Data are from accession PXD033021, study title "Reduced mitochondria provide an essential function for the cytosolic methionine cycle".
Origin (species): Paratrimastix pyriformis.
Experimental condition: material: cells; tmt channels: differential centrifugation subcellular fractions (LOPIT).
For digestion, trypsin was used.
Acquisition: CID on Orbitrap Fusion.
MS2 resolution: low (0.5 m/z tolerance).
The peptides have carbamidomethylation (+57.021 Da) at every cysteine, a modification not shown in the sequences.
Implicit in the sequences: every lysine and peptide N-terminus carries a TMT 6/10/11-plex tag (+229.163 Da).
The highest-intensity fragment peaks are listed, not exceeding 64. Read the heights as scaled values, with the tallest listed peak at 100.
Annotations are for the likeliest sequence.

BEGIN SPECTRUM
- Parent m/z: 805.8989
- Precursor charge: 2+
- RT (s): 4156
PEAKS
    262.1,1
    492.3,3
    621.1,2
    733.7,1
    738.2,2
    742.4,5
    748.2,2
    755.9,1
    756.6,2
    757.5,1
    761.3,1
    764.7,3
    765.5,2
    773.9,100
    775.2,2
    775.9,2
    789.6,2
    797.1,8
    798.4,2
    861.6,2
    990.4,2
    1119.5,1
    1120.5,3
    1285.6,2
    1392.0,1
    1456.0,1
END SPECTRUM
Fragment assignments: 262.1 y2 +SR, 492.3 y4 +TE, 621.1 y5 +E, 1120.5 y10, 990.4 b7, 1119.5 b8 +E, 797.1 precursor-H2O 2+
Putative IDs:
1. NM[+15.9949]GSLLEETESR | highly likely, 90%
Modified residues: oxidation on M2; Share of listed intensity explained: 14%; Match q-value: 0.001; Protein's organism: Paratrimastix pyriformis; Precursor neutral mass: 1609.783 Da; Stretches of unproven order: N1-M2, G3-E7, T9-E10, S11-R12